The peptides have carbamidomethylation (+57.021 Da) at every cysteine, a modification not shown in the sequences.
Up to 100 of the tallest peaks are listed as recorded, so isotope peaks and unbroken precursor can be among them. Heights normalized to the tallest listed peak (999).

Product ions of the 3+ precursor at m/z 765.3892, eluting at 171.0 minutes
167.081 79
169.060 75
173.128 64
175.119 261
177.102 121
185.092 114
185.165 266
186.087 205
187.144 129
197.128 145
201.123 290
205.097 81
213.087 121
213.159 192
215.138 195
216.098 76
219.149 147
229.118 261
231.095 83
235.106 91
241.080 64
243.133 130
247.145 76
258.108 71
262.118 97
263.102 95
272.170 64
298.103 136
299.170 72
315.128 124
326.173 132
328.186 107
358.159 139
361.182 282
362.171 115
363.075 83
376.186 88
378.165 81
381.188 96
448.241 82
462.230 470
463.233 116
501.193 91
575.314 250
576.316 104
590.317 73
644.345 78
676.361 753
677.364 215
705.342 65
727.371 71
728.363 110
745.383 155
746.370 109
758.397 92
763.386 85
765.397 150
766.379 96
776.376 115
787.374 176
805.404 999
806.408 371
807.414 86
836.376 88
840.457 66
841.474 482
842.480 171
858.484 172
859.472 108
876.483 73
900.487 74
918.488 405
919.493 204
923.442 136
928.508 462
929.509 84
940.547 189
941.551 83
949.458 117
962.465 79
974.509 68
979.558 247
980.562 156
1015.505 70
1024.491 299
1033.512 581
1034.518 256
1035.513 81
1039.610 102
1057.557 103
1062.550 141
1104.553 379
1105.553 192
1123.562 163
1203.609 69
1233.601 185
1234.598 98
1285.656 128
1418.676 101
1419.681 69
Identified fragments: 175.119 y1, 361.182 y3, 462.230 y4, 575.314 y5, 676.361 y6, 805.404 y7, 918.488 y8, 1033.512 y9, 1104.553 y10, 1233.601 y11, 1418.676 y13, 213.159 b2, 876.483 b8, 1015.505 y9-H2O, 644.345 b6-H2O, 745.383 b7-H2O, 746.370 b7-NH3, 185.165 a2, 186.087 internal-GQ, 201.123 internal-DI-CO, 213.087 internal-ET-H2O, 216.098 internal-TN, 229.118 internal-DI, 231.095 internal-ET, 235.106 internal-SF, 243.133 internal-IE, 258.108 internal-QE, 299.170 internal-IGQ, 315.128 internal-GQE, 358.159 internal-DIE, 463.233 y4 iso1, 576.316 y5 iso1, 677.364 y6 iso1, 806.408 y7 iso1, 807.414 y7 iso2, 919.493 y8 iso1, 1034.518 y9 iso1, 1035.513 y9 iso2, 1105.553 y10 iso1, 1234.598 y11 iso1, 1419.681 y13 iso1
Peptide: VLTNSFTIGQEADIETLTGER
Certainty: secure, 99%
Mods: none
Elemental formula: C98H160N26O37
Protein match: Fatty acid binding protein 1-B.1 (fabp1b.1, Q4VBT1)
Measured neutral mass: 2293.146 Da
Stretches of unproven order: V1-L2, T3-I8, G9-Q10, G19-E20
Apparently also in the isolation window: ITEFVVPNLEAGLK, charge 2, m/z 765.43; its peaks: 215.138 b2, 590.317 b5, 841.474 y8, 900.487 b8, 940.547 y9, 1039.610 y10

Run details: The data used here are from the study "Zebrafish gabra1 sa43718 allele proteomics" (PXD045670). The origin of the sample is Danio rerio. The sample: material: whole brain homogenate. Digested with trypsin. Tandem mass spectra were obtained on Q Exactive.